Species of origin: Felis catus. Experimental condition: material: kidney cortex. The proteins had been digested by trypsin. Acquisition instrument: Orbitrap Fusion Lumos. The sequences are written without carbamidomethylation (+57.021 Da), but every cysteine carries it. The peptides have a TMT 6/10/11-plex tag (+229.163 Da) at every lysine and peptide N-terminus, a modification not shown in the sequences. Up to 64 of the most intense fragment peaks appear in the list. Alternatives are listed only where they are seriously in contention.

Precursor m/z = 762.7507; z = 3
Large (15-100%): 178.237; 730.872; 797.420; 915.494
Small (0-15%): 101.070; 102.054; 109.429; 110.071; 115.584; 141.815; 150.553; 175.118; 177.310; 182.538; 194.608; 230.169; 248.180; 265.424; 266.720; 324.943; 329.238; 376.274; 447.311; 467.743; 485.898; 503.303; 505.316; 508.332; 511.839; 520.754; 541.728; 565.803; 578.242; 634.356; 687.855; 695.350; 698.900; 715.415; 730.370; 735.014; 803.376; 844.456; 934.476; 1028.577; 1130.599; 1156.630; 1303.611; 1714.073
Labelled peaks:
915.494 → b7
797.420 → y4
230.169 → cleaved tag
1130.599 → y7
844.456 → b6
1028.577 → b8
467.743 → y5^2
376.274 → y1
634.356 → y3
1156.630 → b9
934.476 → y5
110.071 → imm. H
505.316 → y2
715.415 → b5
329.238 → b1
565.803 → y7^2
101.070 → imm. Q
102.054 → imm. E
Interpretation: VLGSQ[Deamidated]EALQPVHYEEK
Match confidence: high
Mods: deamidation on Q5
Precursor mass error: -0.3 ppm
Matched intensity: 45%
Cleavages seen: 11 of 15
Protein match: Amine oxidase (MAOB, A0ABI7VS46)
Taxon: Felis catus
Neutral mass: 2285.230 Da
Order taken from the database: L2-Q5, P10-V11